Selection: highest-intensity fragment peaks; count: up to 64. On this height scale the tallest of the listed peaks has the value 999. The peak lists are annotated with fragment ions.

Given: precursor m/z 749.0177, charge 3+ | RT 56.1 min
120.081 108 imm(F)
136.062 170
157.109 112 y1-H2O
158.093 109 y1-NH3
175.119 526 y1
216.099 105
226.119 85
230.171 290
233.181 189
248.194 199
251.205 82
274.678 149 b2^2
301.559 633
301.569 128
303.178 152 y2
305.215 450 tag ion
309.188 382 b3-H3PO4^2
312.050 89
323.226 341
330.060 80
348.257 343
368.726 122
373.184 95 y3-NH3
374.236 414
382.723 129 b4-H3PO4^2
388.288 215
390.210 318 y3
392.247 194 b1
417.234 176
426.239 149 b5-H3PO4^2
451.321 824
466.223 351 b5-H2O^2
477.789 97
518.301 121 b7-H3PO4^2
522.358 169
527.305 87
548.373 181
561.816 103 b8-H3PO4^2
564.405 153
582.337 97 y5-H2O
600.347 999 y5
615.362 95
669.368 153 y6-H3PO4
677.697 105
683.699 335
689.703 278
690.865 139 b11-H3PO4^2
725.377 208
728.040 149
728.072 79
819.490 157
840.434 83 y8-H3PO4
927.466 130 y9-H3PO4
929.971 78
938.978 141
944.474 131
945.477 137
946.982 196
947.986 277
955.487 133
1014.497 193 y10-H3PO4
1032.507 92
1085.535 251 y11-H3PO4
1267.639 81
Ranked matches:
  [+304.2071]-SRS[+79.9663]FSLASSGNS[+79.9663]PISQR - 98%
PTMs: a TMTpro tag on the N-terminus, phosphorylation on S3 and phosphorylation on S12; Monoisotopic mass: 2244.0262 Da; Backbone bonds with an ion: 6 of 16; Organism: Mus musculus

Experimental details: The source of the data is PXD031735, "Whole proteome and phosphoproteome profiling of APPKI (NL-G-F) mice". In terms of species, the sample is from Mus musculus. Conditions of this sample: material: brain. Proteins were subjected to digestion with trypsin. The fragmentation method was HCD, and the measurements were made on Q Exactive HF.